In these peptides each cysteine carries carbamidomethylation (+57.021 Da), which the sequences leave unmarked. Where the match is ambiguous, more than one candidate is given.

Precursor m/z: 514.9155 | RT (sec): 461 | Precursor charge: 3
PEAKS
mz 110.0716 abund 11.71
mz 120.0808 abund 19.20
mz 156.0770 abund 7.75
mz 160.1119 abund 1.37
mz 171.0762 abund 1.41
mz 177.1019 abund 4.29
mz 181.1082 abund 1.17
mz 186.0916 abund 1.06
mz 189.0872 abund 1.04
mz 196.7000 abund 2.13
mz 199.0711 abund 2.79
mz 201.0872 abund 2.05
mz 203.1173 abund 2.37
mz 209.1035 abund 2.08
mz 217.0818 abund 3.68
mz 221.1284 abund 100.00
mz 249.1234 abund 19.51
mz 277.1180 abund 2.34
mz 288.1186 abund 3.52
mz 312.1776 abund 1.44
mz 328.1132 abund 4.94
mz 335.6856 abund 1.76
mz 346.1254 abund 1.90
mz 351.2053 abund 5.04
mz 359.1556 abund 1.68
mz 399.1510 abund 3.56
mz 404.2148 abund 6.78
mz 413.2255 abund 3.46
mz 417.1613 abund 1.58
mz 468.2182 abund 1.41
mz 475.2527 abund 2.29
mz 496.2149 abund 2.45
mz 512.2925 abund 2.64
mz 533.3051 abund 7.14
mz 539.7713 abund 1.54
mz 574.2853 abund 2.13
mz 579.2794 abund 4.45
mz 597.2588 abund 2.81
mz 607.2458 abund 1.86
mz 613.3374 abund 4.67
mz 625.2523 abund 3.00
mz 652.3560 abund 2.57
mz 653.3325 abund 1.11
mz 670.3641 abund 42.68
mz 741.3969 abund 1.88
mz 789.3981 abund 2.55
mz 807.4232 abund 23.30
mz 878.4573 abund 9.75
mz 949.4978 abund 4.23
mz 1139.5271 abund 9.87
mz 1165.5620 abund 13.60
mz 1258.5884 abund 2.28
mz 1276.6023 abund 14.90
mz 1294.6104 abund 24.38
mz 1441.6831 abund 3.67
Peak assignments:
110.0716,immonium H
120.0808,immonium F
156.0770,y1
181.1082,internal-AH-28
189.0872,internal-ES-28
199.0711,internal-ES-18
201.0872,internal-EA
209.1035,internal-AH
217.0818,internal-ES
221.1284,a2
249.1234,b2
277.1180,internal-FE
288.1186,internal-SEA
312.1776,y2
328.1132,internal-ESE-18
335.6856,y6^2
346.1254,internal-ESE
359.1556,internal-SEAA
404.2148,y7^2
413.2255,y3
417.1613,internal-ESEA
475.2527,y9^2
512.2925,y4
539.7713,y10^2
574.2853,y11-18^2
613.3374,y5
652.3560,y6-18
653.3325,y6-17
670.3641,y6
807.4232,y7
878.4573,y8
949.4978,y9
1165.5620,y11
1276.6023,y12-18
1294.6104,y12
1441.6831,y13
Putative peptide: TFESEAAHGTVTRH
Est. probability: 0.99
Modifications: none; Monoisotopic mass: 1541.7223 Da; Taxon: Sordaria macrospora; Termini: one end was not made by the enzyme

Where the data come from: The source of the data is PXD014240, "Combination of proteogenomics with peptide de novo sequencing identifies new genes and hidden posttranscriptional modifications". Sample from Sordaria macrospora. Conditions of this sample: strain: R19027 (wild type); genotype: wild type; genome: PRJNA391581; material: mycelium; time: 7 days; medium: BMM liquid medium; method: trypsin digestion, pH 8. The peptides result from digestion with trypsin.